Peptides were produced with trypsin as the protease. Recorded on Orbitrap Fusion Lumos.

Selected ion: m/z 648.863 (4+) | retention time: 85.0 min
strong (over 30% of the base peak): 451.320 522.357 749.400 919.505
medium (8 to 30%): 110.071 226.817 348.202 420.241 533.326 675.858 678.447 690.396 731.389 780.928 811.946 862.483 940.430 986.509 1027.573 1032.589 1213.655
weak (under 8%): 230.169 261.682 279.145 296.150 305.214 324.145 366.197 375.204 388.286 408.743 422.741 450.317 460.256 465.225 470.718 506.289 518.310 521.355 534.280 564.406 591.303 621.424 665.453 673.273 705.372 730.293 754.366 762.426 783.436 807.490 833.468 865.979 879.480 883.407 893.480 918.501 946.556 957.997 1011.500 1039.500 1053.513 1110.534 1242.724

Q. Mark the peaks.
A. {"immonium H": 110.07, "y2^2": 261.68, "int. HW-CO": 296.15, "tag ion": 305.21, "int. HW": 324.15, "int. PIH": 348.20, "b1": 420.24, "y1": 451.32, "y2": 522.36, "b2": 533.33, "int. PIHW": 534.28, "int. PIHWG": 591.30, "y3": 621.42, "y9^2": 675.86, "y4": 678.45, "b10^2": 690.40, "b4-H2O": 731.39, "b4": 749.40, "int. PIHWGY": 754.37, "y11^2": 780.93, "b11^2": 783.44, "y5": 807.49, "b12^2": 811.95, "b5": 862.48, "y13^2": 865.98, "b13^2": 893.48, "b6": 919.51, "b14^2": 958.00, "b15^2": 986.51, "y7": 1027.57, "b7": 1032.59, "y8": 1213.66, "b9": 1242.72}

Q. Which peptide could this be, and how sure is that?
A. (+304.21)-DIDTIGIPIHWGYEGVAK(+304.21) 0.99